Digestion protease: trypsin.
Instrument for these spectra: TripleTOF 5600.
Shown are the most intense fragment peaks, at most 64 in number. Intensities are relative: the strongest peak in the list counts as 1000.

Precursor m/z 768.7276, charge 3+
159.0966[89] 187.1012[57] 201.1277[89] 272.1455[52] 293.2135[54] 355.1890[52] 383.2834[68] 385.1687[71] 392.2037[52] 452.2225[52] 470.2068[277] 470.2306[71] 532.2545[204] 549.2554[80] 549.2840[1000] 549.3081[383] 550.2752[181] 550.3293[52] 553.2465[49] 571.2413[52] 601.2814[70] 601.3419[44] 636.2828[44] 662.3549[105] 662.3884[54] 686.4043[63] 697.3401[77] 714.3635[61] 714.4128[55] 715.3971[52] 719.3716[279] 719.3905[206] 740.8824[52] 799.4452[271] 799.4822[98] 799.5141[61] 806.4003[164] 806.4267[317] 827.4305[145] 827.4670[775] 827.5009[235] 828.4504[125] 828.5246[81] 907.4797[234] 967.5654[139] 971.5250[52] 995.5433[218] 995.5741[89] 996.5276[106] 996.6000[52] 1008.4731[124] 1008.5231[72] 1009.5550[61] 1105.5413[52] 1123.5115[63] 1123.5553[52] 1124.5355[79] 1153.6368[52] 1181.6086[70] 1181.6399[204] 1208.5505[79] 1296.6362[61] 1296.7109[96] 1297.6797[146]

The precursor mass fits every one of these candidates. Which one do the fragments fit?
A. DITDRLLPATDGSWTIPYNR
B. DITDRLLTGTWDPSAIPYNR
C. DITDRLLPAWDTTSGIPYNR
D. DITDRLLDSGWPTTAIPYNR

(C)
b and y ions matched in the spectrum: 9 for A, 7 for B, 14 for C and 7 for D.

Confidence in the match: 99%
Peaks accounted for: a2 (201.1277), y2-NH3 (272.1455), RLL internal (383.2834), y3 (452.2225), PAWD internal (470.2068), y4-NH3 (532.2545), y4 (549.2840), y10-H2O 2+ (553.2465), b5 (601.2814), y5 (662.3549), b6-NH3 (697.3401), b6 (714.3635), y6 (719.3905), b13-H2O 2+ (740.8824), a7 (799.4822), y7 (806.4267), b7 (827.4670), y8 (907.4797), a9 (967.5654), b9 (995.5433), y9 (1008.5231), y10-H2O (1105.5413), y10 (1123.5553), a10 (1153.6368), b10 (1181.6399), b11 (1296.6362)